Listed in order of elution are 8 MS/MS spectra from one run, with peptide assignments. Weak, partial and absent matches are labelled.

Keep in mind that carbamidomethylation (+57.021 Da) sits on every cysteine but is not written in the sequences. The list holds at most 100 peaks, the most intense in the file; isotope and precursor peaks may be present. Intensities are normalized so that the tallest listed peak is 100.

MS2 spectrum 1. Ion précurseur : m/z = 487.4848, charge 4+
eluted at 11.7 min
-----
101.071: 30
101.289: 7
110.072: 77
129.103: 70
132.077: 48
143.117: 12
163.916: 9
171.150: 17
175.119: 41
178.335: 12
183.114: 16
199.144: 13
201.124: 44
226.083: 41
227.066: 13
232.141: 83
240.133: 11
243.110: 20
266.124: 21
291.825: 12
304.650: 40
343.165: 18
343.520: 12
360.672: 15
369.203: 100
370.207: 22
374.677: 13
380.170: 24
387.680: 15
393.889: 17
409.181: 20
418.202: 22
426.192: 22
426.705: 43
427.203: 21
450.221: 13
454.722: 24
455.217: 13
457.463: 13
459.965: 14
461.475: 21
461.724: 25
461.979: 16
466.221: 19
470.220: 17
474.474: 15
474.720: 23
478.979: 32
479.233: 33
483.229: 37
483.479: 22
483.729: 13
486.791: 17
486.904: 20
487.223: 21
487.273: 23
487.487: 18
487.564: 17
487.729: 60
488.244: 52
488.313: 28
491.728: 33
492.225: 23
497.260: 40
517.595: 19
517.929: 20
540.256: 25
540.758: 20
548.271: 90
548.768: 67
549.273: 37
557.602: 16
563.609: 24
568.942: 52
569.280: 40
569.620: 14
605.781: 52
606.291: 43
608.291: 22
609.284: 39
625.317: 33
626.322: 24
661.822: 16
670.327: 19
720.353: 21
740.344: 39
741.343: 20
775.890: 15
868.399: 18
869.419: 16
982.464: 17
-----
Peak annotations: 175.119 y1+ +R, 232.141 y2+ +G, 369.203 y3+ +H, 497.260 y4+ +Q, 625.317 y5+ +Q, 740.344 y6+ +D, 868.399 y7+ +Q, 982.464 y8+ +N, 491.728 y8++, 548.271 y9++ +L, 605.781 y10++ +N(+0.98), 720.353 y12++ +TK, 568.942 y14+++ +HQ, 243.110 b2+ +NQ, 380.170 b3+ +H, 609.284 b5+ +QT, 426.705 b7++ +KN(+0.98), 540.256 b9++ +LN, 661.822 b11++ +QD, 608.291 y5-NH3+, 304.650 y5-NH3++, 426.192 y7-NH3++, 226.083 b2-NH3+, 360.672 b6-NH3++, 483.229 p-NH3++++, 487.487 p++++, 266.124 QH internal, 343.165 N(+0.98)LN internal, 101.071 immonium Q, 110.072 immonium H, 370.207 y3+ isotope, 427.203 b7++ isotope, 483.479 p-NH3++++ isotope, 483.729 p-NH3++++ 2nd isotope, 492.225 y8++ isotope, 540.758 b9++ isotope, 548.768 y9++ isotope, 549.273 y9++ 2nd isotope, 569.280 y14+++ isotope, 569.620 y14+++ 2nd isotope, 626.322 y5+ isotope, 741.343 y6+ isotope
Possible identities: {"NQHQTKN(+0.98)LNQDQQHGR": "98%"}
Mass error: -0.1 ppm | Intensity explained: 57%

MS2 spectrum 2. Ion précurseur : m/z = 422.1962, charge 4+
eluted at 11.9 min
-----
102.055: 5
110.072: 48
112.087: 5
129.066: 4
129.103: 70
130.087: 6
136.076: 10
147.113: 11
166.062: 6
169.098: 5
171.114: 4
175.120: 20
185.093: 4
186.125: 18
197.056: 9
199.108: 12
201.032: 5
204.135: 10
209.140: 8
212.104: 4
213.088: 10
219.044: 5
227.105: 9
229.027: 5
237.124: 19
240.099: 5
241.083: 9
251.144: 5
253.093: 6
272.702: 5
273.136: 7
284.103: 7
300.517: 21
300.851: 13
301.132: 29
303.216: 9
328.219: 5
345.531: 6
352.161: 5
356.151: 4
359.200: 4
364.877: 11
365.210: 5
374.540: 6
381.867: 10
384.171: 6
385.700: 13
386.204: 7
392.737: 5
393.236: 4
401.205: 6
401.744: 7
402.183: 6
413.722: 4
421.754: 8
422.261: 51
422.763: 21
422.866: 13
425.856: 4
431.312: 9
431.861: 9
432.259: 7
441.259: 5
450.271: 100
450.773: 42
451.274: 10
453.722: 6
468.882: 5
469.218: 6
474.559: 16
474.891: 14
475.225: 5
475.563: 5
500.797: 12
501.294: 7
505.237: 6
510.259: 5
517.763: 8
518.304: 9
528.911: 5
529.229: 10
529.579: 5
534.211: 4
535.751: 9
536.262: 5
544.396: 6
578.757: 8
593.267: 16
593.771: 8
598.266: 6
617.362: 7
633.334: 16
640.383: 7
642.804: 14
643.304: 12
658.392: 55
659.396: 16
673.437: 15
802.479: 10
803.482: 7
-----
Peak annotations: 147.113 y1+ +K, 303.216 y2+ +R, 518.304 y4+ +QS, 633.334 y5+ +D, 385.700 y6++ +H, 535.751 y9++ +AND, 593.267 y10++ +D, 642.804 y11++ +V, 474.559 y12+++ +H, 528.911 y13+++ +Y, 402.183 b3+ +TYH, 129.103 y1-H2O+, 130.087 y1-NH3+, 251.144 y4-NH3++, 384.171 b3-H2O+, 598.266 b5-H2O+, 237.124 a2+, 352.161 HVD internal, 110.072 immonium H, 112.087 immonium R-NH3, 136.076 immonium Y, 386.204 y6++ isotope, 474.891 y12+++ isotope, 475.225 y12+++ 2nd isotope, 475.563 y12+++ 3rd isotope, 593.771 y10++ isotope, 643.304 y11++ isotope
Possible identities: {"TYHVDANDHDQSRK": "99%"}
Mass error: +0.2 ppm | Intensity explained: 30%

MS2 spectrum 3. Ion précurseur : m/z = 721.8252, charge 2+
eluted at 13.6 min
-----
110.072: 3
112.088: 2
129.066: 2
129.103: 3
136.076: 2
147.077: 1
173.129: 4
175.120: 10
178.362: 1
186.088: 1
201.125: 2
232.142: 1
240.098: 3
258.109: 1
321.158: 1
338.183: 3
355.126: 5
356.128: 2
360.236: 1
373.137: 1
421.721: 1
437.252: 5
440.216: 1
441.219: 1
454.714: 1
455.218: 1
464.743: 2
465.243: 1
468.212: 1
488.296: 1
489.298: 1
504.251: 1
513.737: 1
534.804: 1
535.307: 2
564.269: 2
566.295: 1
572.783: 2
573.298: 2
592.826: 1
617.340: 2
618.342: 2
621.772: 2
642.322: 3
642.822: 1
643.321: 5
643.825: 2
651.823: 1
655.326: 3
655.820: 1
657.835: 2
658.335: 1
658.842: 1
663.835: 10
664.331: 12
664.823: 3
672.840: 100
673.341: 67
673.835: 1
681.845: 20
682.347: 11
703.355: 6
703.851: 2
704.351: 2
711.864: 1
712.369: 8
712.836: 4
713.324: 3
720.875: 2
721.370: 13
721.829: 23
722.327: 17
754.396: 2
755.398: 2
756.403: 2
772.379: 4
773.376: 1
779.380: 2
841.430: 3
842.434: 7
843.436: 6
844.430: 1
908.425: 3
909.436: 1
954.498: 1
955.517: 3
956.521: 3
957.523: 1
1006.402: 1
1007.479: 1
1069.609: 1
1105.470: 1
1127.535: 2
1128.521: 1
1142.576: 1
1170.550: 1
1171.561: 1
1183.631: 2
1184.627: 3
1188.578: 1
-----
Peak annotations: 175.120 y1+ +R, 338.183 y2+ +Y, 437.252 y3+ +V, 566.295 y4+ +E, 703.355 y5+ +H, 621.772 y9++, 201.125 b2+ +SL, 573.298 b5+ +SER, 1006.402 b8+ +S(+79.97)HE, 1105.470 b9+ +V, 321.158 y2-NH3+, 772.379 y6-H3PO4+, 464.743 y7-H3PO4++, 572.783 y9-H3PO4++, 642.322 b6-H3PO4+, 779.380 b7-H3PO4+, 908.425 b8-H3PO4+, 454.714 b8-H3PO4++, 504.251 b9-H3PO4++, 1170.550 b10-H3PO4+, 173.129 a2+, 672.840 p-H3PO4++, 721.829 p++, 110.072 immonium H, 112.088 immonium R-NH3, 136.076 immonium Y, 455.218 b8-H3PO4++ isotope, 465.243 y7-H3PO4++ isotope, 673.341 p-H3PO4++ isotope, 722.327 p++ isotope, 773.376 y6-H3PO4+ isotope, 909.436 b8-H3PO4+ isotope, 1171.561 b10-H3PO4+ isotope
Possible identities: {"SLSERS(+79.97)HEVYR": "99%"}
Mass error: +0.5 ppm | Intensity explained: 59%

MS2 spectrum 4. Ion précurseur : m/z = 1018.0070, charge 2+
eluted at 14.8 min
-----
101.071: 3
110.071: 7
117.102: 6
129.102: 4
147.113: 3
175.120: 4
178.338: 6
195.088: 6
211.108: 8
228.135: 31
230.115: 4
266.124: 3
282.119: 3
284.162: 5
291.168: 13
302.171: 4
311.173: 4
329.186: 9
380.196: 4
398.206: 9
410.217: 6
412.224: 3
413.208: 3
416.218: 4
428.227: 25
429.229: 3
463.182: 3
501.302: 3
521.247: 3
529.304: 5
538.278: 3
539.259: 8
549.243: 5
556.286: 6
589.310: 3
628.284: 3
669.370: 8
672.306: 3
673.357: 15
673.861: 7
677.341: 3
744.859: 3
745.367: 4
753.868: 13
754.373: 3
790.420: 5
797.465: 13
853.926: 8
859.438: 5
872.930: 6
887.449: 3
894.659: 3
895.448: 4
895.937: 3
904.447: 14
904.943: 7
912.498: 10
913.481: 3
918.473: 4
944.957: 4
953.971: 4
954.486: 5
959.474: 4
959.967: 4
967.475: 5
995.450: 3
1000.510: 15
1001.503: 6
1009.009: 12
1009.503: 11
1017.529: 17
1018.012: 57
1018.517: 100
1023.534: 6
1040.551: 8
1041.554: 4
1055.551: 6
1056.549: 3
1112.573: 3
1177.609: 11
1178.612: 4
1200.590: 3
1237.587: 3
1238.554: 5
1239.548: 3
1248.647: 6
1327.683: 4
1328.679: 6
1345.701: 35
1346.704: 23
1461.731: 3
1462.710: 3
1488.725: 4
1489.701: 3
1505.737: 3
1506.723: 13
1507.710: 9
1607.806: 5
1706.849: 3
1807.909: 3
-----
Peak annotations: nothing assigned
Possible identities: unknown

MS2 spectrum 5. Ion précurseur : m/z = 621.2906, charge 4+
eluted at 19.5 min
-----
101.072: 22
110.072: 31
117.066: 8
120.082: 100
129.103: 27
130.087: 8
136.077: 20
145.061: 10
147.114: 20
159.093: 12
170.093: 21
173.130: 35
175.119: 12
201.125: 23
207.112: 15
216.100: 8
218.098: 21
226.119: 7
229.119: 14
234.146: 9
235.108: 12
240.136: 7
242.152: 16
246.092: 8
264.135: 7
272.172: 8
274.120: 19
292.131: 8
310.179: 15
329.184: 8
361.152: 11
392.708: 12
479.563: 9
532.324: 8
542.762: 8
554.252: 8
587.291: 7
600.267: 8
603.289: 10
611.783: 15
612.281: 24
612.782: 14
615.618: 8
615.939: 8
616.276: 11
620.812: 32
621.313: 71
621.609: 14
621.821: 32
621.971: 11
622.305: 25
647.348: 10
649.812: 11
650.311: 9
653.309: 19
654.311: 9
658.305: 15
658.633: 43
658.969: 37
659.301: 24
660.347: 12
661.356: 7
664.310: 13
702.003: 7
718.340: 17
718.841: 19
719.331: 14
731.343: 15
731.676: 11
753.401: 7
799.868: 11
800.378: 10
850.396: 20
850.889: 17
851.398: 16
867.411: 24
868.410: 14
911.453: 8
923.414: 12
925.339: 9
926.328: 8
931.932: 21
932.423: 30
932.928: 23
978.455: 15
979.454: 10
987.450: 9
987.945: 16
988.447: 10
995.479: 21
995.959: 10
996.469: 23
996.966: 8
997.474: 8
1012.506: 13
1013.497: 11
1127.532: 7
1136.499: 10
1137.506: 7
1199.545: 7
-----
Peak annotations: 147.114 y1+ +K, 532.324 y4+ +QSR(+14.02), 647.348 y5+ +D, 392.708 y6++ +H, 542.762 y9++ +AND, 1199.545 y10+ +D, 649.812 y11++ +V, 718.340 y12++ +H, 799.868 y13++ +Y, 850.396 y14++ +T, 931.932 y15++ +Y, 995.959 y16++ +Q, 664.310 y16+++, 702.003 y17+++ +I, 145.061 b2+ +GS, 292.131 b3+ +F, 129.103 y1-H2O+, 130.087 y1-NH3+, 995.479 y8-H2O+, 923.414 y15-NH3++, 987.450 y16-NH3++, 274.120 b3-H2O+, 361.152 b4-H2O+, 117.066 a2+, 264.135 a3+, 329.184 SIQ internal, 101.072 immonium Q, 110.072 immonium H, 120.082 immonium F, 136.077 immonium Y, 650.311 y11++ isotope, 718.841 y12++ isotope, 987.945 y16-NH3++ isotope, 988.447 y16-NH3++ 2nd isotope, 996.469 y16++ isotope, 996.966 y16++ 2nd isotope, 997.474 y16++ 3rd isotope
Possible identities: {"GSFSIQYTYHVDANDHDQSR(+14.02)K": "80%"}

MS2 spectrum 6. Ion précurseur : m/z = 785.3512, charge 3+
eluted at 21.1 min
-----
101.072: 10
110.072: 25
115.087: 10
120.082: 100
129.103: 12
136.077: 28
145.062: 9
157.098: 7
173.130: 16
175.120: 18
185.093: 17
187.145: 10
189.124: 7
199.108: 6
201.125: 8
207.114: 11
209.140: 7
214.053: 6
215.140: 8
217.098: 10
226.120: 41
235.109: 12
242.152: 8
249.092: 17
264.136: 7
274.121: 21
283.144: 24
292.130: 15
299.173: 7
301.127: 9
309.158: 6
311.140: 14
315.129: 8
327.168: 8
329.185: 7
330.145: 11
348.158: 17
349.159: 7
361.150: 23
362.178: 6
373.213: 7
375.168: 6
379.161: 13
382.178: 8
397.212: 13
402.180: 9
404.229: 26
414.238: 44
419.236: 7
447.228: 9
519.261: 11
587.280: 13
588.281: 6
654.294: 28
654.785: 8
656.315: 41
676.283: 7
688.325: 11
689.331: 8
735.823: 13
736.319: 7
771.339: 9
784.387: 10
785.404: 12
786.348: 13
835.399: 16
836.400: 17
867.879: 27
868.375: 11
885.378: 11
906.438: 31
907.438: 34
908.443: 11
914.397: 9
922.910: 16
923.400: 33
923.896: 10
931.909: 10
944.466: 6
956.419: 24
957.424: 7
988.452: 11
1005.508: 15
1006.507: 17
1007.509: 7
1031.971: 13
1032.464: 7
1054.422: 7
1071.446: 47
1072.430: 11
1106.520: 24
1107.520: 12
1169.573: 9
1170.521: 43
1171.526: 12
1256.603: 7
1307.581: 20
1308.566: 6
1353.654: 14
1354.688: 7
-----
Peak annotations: 175.120 y1+ +R, 519.261 y4+ +D(+14.02)QS, 656.315 y5+ +H, 771.339 y6+ +D, 885.378 y7+ +N, 956.419 y8+ +A, 1071.446 y9+ +D, 1170.521 y10+ +V, 1307.581 y11+ +H, 654.294 y11++, 735.823 y12++ +Y, 867.879 y14++ +YT, 931.909 y15++ +Q, 988.452 y16++ +I, 1031.971 y17++ +S, 145.062 b2+ +GS, 292.130 b3+ +F, 379.161 b4+ +S, 1054.422 y9-NH3+, 922.910 y15-H2O++, 923.400 y15-NH3++, 274.121 b3-H2O+, 361.150 b4-H2O+, 264.136 a3+, 173.130 SI-CO internal, 201.125 SI internal, 207.114 SF-CO internal, 217.098 SF-H2O internal, 235.109 SF internal, 242.152 IQ internal, 329.185 SIQ internal, 402.180 TYH internal, 101.072 immonium Q, 110.072 immonium H, 120.082 immonium F, 136.077 immonium Y, 736.319 y12++ isotope, 868.375 y14++ isotope, 923.896 y15-NH3++ isotope, 957.424 y8+ isotope, 1032.464 y17++ isotope, 1171.526 y10+ isotope
Possible identities: {"GSFSIQYTYHVDANDHD(+14.02)QSR": "75%", "GSFSIQYTYHVDANDHDQSR(+14.02)": "10%"}
Positional isomers that this scan does not fully resolve.

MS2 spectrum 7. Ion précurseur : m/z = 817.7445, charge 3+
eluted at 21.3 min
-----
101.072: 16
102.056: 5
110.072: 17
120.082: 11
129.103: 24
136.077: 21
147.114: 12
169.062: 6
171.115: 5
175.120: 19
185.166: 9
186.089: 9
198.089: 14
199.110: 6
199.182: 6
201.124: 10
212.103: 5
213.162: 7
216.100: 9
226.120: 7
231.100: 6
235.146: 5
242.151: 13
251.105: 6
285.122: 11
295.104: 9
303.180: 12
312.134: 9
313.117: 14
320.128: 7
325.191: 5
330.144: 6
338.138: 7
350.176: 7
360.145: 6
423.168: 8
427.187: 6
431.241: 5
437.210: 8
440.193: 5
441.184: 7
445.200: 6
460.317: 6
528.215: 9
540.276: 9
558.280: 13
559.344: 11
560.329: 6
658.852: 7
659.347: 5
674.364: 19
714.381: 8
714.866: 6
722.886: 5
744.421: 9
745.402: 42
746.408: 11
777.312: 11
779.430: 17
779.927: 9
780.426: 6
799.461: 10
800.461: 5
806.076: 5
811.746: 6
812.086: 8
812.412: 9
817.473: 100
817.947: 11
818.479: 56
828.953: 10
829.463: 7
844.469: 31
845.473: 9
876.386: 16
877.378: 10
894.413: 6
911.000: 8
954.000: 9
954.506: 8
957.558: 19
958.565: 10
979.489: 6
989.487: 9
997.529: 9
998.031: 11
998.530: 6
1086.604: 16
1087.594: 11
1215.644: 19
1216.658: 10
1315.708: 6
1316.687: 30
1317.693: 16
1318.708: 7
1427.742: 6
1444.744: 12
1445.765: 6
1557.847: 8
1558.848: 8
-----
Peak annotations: 175.120 y1+ +R, 303.180 y2+ +Q, 431.241 y3+ +Q, 559.344 y4+ +K, 674.364 y5+ +N(+0.98), 745.402 y6+ +A, 844.469 y7+ +V, 957.558 y8+ +L, 1086.604 y9+ +E, 1215.644 y10+ +E, 1316.687 y11+ +T, 658.852 y11++, 1444.744 y12+ +Q, 722.886 y12++, 1557.847 y13+ +L, 779.430 y13++, 828.953 y14++ +V, 954.000 y16++ +SY, 997.529 y17++ +S, 186.089 b2+ +QG, 330.144 b4+ +GS, 894.413 b9+, 1427.742 y12-NH3+, 169.062 b2-NH3+, 312.134 b4-H2O+, 313.117 b4-NH3+, 440.193 b5-H2O+, 441.184 b5-NH3+, 528.215 b6-NH3+, 777.312 b8-H2O+, 876.386 b9-H2O+, 877.378 b9-NH3+, 989.487 b10-H2O+, 101.072 a1+, 811.746 p-H2O+++, 171.115 VA internal, 185.166 VL-CO internal, 198.089 SQ-H2O internal, 213.162 VL internal, 216.100 SQ internal, 231.100 TE internal, 242.151 LQ internal, 251.105 SY internal, 320.128 SSY-H2O internal, 338.138 SSY internal, 350.176 SYV internal, 360.145 TEE internal, 437.210 SSYV internal, 102.056 immonium E, 136.077 immonium Y, 746.408 y6+ isotope, 779.927 y13++ isotope, 780.426 y13++ 2nd isotope, 812.086 p-H2O+++ isotope, 845.473 y7+ isotope, 954.506 y16++ isotope, 958.565 y8+ isotope, 998.031 y17++ isotope, 998.530 y17++ 2nd isotope, 1216.658 y10+ isotope, 1317.693 y11+ isotope, 1558.848 y13+ isotope
Possible identities: {"QGGSQSSYVLQTEELVAN(+0.98)KQQR": "80%", "QGGSQSSYVLQTEELVANKQ(+0.98)QR": "20%"}
Positional isomers that this scan does not fully resolve.

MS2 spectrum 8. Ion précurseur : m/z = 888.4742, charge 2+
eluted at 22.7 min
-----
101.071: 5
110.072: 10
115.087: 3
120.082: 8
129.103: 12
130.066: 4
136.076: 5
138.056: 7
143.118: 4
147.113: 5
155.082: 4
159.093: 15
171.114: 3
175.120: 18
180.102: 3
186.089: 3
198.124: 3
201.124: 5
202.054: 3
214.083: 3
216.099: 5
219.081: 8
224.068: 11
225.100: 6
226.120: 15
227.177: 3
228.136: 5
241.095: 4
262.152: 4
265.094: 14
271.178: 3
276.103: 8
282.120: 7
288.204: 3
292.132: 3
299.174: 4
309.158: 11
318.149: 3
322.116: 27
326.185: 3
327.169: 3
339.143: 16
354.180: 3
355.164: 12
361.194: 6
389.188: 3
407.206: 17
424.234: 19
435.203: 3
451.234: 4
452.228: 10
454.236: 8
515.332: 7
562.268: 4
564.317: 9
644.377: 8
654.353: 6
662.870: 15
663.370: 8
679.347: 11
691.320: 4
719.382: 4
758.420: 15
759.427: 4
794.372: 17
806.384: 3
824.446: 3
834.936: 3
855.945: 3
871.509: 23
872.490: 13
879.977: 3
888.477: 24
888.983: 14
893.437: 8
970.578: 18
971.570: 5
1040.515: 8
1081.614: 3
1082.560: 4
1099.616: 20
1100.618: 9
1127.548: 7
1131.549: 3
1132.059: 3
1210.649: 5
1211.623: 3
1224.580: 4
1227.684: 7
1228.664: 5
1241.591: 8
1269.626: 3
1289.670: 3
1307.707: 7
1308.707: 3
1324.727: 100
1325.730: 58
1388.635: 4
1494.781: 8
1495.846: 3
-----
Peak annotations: 175.120 y1+ +R, 288.204 y2+ +L, 515.332 y4+ +NL, 644.377 y5+ +E, 758.420 y6+ +N, 871.509 y7+ +L, 970.578 y8+ +V, 1099.616 y9+ +E, 1227.684 y10+ +Q, 1324.727 y11+ +P, 662.870 y11++, 282.120 b2+ +H(+15.99)Q, 339.143 b3+ +G, 452.228 b4+ +L, 806.384 b7+ +PQE, 271.178 y2-NH3+, 1081.614 y9-H2O+, 1210.649 y10-NH3+, 1307.707 y11-NH3+, 654.353 y11-NH3++, 265.094 b2-NH3+, 322.116 b3-NH3+, 435.203 b4-NH3+, 424.234 a4+, 888.477 p++, 143.118 GL-CO internal, 171.114 GL internal, 186.089 QG internal, 198.124 PQ-CO internal, 226.120 PQ internal, 227.177 LL internal, 228.136 LN internal, 299.174 QGL internal, 355.164 PQE internal, 454.236 PQEV internal, 101.071 immonium Q, 110.072 immonium H, 663.370 y11++ isotope, 759.427 y6+ isotope, 888.983 p++ isotope, 1100.618 y9+ isotope, 1308.707 y11-NH3+ isotope, 1325.730 y11+ isotope
Possible identities: {"H(+15.99)QGLPQEVLNENLLR": "70%"}

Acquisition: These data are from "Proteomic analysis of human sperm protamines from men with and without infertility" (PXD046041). The sample analysed here came from Homo sapiens. Experimental condition: material: sperm; extract: acid-extracted protamines, gel bands of protamine 1 and 2. Proteins were digested with trypsin. Instrument used: Orbitrap Fusion Lumos.